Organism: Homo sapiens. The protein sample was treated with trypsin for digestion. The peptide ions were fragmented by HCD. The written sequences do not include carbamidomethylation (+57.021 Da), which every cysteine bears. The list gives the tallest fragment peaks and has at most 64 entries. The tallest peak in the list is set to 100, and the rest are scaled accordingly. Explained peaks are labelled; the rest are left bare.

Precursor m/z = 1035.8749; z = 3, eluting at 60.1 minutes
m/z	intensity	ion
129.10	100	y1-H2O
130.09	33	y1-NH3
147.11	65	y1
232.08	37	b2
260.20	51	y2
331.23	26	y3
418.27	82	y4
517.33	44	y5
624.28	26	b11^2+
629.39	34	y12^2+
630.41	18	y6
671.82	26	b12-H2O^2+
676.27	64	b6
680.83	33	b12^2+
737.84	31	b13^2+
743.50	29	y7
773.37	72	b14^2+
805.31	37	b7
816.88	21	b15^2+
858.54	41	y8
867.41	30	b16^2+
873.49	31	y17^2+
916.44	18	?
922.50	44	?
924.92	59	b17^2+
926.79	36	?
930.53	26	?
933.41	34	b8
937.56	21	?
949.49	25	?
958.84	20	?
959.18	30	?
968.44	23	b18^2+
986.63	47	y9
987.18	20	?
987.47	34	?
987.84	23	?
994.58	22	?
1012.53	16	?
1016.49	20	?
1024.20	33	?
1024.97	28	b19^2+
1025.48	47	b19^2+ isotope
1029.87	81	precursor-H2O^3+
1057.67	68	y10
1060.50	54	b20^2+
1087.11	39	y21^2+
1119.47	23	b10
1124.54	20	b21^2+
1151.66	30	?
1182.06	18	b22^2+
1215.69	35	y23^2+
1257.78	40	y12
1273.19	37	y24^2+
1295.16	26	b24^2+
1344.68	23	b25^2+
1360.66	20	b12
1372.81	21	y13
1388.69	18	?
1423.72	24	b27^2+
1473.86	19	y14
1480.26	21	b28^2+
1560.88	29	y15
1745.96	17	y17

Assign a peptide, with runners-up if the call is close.
ACSNKDEKGEKINASTDSLAKDLIVSALK (confident)

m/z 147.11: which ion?
The signal at m/z 147.11 corresponds to y1, namely the last residue (K), charge 1+.

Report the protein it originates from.
A-kinase anchor protein 4 (AKAP4, Q5JQC9), residues 522 to 550.

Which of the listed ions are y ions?
y1, y2, y3, y4, y5, y6, y7, y8, y9, y10, y12, y13, y14, y15, y17, y21, y23 and y24.